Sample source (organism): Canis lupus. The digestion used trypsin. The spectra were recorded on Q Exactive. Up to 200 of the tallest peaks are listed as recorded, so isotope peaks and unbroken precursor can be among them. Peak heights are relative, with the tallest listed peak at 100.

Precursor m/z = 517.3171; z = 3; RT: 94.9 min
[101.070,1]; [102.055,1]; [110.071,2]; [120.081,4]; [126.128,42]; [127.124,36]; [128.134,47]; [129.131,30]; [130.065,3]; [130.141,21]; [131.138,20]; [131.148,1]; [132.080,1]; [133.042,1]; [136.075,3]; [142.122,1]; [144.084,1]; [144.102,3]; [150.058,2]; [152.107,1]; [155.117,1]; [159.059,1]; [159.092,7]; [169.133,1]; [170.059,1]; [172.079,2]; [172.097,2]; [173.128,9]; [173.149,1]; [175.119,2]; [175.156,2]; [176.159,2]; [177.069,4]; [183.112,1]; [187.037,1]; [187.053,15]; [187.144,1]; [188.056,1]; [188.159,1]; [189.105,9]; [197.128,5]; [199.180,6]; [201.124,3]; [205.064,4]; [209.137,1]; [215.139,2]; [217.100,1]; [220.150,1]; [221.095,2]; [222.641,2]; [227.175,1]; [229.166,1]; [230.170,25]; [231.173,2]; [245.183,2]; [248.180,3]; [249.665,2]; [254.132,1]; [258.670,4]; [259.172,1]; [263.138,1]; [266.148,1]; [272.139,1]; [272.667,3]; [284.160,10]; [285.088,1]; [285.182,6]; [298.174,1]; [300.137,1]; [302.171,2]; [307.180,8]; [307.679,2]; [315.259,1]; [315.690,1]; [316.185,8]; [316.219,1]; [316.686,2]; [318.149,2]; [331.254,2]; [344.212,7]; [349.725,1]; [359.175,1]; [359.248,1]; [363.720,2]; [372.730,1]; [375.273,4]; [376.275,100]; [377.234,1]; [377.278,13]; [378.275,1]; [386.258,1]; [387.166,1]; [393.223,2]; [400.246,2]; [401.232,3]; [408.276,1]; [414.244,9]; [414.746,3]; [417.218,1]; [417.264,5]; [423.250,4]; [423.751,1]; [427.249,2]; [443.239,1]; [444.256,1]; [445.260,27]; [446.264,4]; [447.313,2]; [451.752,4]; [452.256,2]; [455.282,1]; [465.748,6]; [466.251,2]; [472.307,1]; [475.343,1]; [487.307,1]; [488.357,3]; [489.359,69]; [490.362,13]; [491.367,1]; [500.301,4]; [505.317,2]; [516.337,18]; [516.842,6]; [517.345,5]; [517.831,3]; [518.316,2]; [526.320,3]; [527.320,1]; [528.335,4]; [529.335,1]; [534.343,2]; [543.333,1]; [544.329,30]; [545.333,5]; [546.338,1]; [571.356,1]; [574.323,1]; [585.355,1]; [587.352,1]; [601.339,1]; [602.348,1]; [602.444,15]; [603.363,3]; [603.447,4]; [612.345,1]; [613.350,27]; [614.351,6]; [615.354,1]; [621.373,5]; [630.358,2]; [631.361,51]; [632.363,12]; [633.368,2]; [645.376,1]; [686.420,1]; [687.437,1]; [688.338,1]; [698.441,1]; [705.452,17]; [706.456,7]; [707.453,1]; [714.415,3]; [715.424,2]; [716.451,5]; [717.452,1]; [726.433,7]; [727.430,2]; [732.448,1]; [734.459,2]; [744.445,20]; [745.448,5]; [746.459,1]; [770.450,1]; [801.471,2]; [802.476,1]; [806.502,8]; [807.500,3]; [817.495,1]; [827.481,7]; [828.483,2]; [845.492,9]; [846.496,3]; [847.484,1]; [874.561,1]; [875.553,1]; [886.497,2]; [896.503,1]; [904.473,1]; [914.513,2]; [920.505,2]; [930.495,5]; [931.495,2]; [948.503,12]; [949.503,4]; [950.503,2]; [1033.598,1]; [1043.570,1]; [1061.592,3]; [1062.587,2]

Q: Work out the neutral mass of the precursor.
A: (m/z − 1.00728) × 3 = 1548.929 Da.

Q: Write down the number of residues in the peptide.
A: 10 residues.

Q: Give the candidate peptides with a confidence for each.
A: (+229.16)-NTVSLTCLIK(+229.16)
Confidence in the match: 99%

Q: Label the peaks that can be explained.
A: 376.275 -> y1 +K(+229.16), 489.359 -> y2 +I, 245.183 -> y2++, 602.444 -> y3 +L, 705.452 -> y4 +C, 806.502 -> y5 +T, 344.212 -> b1 +(+229.16)-N, 445.260 -> b2 +T, 544.329 -> b3 +V, 631.361 -> b4 +S, 744.445 -> b5 +L, 845.492 -> b6 +T, 948.503 -> b7 +C, 1061.592 -> b8 +L, 359.248 -> y1-NH3, 427.249 -> b2-H2O, 526.320 -> b3-H2O, 613.350 -> b4-H2O, 726.433 -> b5-H2O, 827.481 -> b6-H2O, 930.495 -> b7-H2O, 1043.570 -> b8-H2O, 316.219 -> a1, 417.264 -> a2, 603.363 -> a4, 716.451 -> a5, 817.495 -> a6, 920.505 -> a7, 173.128 -> internal TV-CO, 177.069 -> internal TC-CO, 183.112 -> internal TV-H2O, 187.053 -> internal TC-H2O, 187.144 -> internal LT-CO, 189.105 -> internal CL-CO, 197.128 -> internal LT-H2O, 199.180 -> internal LI-CO, 201.124 -> internal TV, 205.064 -> internal TC, 215.139 -> internal LT, 217.100 -> internal CL, 227.175 -> internal LI, 284.160 -> internal SLT-H2O, 300.137 -> internal LTC-H2O, 302.171 -> internal SLT, 318.149 -> internal LTC, 230.170 -> whole tag, 126.128 -> tag reporter, 127.124 -> tag reporter, 128.134 -> tag reporter, 129.131 -> tag reporter, 130.141 -> tag reporter, 131.138 -> tag reporter, 131.148 -> tag reporter, 188.056 -> internal TC-H2O iso1, 231.173 -> whole tag iso1, 377.278 -> y1 iso1, 446.264 -> b2 iso1, 490.362 -> y2 iso1, 491.367 -> y2 iso2, 527.320 -> b3-H2O iso1, 545.333 -> b3 iso1, 546.338 -> b3 iso2, 603.447 -> y3 iso1, 614.351 -> b4-H2O iso1, 615.354 -> b4-H2O iso2, 632.363 -> b4 iso1, 633.368 -> b4 iso2, 706.456 -> y4 iso1, 717.452 -> a5 iso1, 727.430 -> b5-H2O iso1, 745.448 -> b5 iso1, 807.500 -> y5 iso1, 828.483 -> b6-H2O iso1, 846.496 -> b6 iso1, 931.495 -> b7-H2O iso1, 949.503 -> b7 iso1, 950.503 -> b7 iso2, 1062.587 -> b8 iso1

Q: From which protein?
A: Ig-like domain-containing protein (A0A8C0M9A5), residues 444 to 453 (other genes whose proteins hold it: 11).

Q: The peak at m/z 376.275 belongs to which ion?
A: The annotation at m/z 376.275 is y1, which stands for the last residue (K), charge 1+.

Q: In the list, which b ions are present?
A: b1, b2, b3, b4, b5, b6, b7 and b8.

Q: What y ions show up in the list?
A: y1, y2, y3, y4 and y5.